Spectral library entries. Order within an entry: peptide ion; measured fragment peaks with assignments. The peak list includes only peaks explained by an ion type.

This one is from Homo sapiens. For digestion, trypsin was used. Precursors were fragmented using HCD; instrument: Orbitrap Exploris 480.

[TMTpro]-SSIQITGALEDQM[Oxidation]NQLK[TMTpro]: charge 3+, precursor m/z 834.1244
230.11 | 9 internal-TGA
305.21 | 33 cleaved tag
392.25 | 9 b1
451.32 | 100 y1
479.28 | 23 b2
564.37 | 8 a3
564.40 | 59 y2
592.36 | 36 b3
675.44 | 9 y3-NH3
692.47 | 9 y3
720.42 | 87 b4
806.51 | 18 y4
934.55 | 13 b6
991.58 | 14 b7
1062.61 | 23 b8
Est. probability: 99%

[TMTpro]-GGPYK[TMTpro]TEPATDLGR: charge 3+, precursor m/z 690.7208
112.09 | 8 imm R-NH3
158.09 | 12 y1-NH3
175.12 | 43 y1
215.11 | 8 y2-NH3
232.14 | 9 y2
305.21 | 51 cleaved tag
328.20 | 5 y3-NH3
345.22 | 100 y3
362.24 | 10 b1
385.17 | 8 internal-PATD
391.26 | 8 a2
419.26 | 90 b2
460.25 | 5 y4
556.34 | 7 b5++
651.38 | 5 a4
671.39 | 14 b7++
679.37 | 6 b4
696.40 | 8 y10++
712.36 | 6 y7-NH3
729.39 | 65 y7
826.45 | 5 y12++
858.43 | 10 y8
863.47 | 8 b11++
959.48 | 14 y9
Est. probability: 99%

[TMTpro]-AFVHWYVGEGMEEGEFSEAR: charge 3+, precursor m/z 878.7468
110.07 | 100 imm H
120.08 | 21 imm F
136.08 | 11 imm Y
159.09 | 52 imm W
175.12 | 16 y1
217.08 | 3 internal-SE
226.08 | 4 internal-GEG-H2O
244.09 | 6 internal-GEG
246.16 | 11 y2
305.21 | 13 cleaved tag
376.25 | 9 b1
380.23 | 50 b4++
473.27 | 15 b5++
523.32 | 25 b2
554.80 | 7 b6++
594.39 | 8 a3
609.30 | 6 y5
622.39 | 66 b3
731.45 | 6 a4
759.45 | 19 b4
795.36 | 9 y7
924.40 | 6 y8
1053.45 | 4 y9
1241.51 | 9 y11
1427.57 | 15 y13
1526.64 | 10 y14
1689.71 | 6 y15
Est. probability: 99%